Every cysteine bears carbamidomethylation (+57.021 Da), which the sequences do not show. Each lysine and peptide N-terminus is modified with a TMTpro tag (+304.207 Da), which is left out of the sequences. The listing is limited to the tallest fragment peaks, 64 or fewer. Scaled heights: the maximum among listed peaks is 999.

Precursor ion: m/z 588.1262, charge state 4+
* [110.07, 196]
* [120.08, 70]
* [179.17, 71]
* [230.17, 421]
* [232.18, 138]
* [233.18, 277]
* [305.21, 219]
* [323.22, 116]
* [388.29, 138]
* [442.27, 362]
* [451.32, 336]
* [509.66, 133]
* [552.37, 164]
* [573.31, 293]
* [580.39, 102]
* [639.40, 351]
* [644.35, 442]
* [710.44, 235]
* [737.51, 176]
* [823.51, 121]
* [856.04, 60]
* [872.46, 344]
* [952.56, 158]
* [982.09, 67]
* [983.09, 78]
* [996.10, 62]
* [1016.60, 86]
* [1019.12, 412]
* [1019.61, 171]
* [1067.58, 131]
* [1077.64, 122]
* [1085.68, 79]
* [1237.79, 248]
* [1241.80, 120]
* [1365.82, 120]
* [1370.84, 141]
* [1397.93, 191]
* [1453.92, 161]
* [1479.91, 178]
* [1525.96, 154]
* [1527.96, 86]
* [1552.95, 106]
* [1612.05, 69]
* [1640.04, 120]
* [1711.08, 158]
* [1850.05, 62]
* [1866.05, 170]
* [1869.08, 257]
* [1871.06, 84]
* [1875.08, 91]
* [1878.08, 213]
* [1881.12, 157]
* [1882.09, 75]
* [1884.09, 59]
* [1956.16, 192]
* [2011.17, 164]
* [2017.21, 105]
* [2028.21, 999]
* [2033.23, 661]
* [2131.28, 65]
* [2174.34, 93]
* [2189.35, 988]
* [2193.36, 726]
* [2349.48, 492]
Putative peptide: KLKDELASTK
Conf.: 0.99
Molecular formula: C81[13C]28H189N17[15N]8O29; Calculated monoisotopic mass: 2348.4785 Da; Error: -1.2 ppm; Share of listed intensity explained: 23%; Backbone bonds with an ion: 8 of 9; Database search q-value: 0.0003; Observed mass: 2348.476 Da
Matched peaks:
451.32,y1
552.37,y2
639.40,y3
710.44,y4
823.51,y5
952.56,y6
1067.58,y7
737.51,b1
1397.93,b4
509.66,b5+++
1640.04,b6
1711.08,b7
856.04,b7++
1612.05,a6
2349.48,precursor
305.21,whole tag

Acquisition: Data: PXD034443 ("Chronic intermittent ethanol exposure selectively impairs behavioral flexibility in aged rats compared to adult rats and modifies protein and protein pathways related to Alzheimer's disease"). Biological source: Rattus norvegicus. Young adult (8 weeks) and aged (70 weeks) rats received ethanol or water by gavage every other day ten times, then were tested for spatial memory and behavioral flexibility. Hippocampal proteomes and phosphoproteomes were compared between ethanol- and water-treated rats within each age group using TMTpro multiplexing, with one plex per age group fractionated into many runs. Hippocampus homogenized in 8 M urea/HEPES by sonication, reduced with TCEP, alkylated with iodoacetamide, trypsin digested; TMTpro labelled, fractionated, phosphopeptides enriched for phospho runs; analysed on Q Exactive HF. Experimental condition: material: hippocampus; time: aged (70 weeks old at start); tmt mix: ethanol gavage and water gavage rats; fraction: 18. Enzyme: trypsin. Run on Q Exactive HF.